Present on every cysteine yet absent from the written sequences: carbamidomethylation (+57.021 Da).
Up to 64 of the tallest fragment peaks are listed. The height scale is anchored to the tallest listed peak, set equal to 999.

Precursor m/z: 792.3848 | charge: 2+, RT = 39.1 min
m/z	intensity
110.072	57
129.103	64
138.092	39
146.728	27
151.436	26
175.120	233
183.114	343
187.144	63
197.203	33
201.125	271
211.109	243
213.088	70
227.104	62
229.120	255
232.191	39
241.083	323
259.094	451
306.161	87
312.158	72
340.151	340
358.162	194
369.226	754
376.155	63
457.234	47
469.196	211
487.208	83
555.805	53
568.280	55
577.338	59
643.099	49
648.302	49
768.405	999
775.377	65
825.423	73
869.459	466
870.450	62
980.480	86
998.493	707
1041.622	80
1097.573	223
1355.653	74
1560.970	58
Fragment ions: 175.120 [y1], 369.226 [y3], 768.405 [y7], 869.459 [y8], 998.493 [y9], 1097.573 [y10], 1355.653 [y12], 229.120 [b2], 358.162 [b3], 487.208 [b4], 980.480 [y9-H2O], 211.109 [b2-H2O], 340.151 [b3-H2O], 469.196 [b4-H2O], 201.125 [a2], 241.083 [internal-EE-H2O], 259.094 [internal-EE], 457.234 [internal-VEEV]
ID: EVEEVETPNSTPPR (almost certain)
Monoisotopic mass: 1582.7475 Da
Precursor mass error: +4.8 ppm
Matched intensity: 78%
Cleavages seen: 8 of 13
Taxon: Homo sapiens

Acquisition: The sample was taken from Homo sapiens. MS2 fragmentation method: HCD.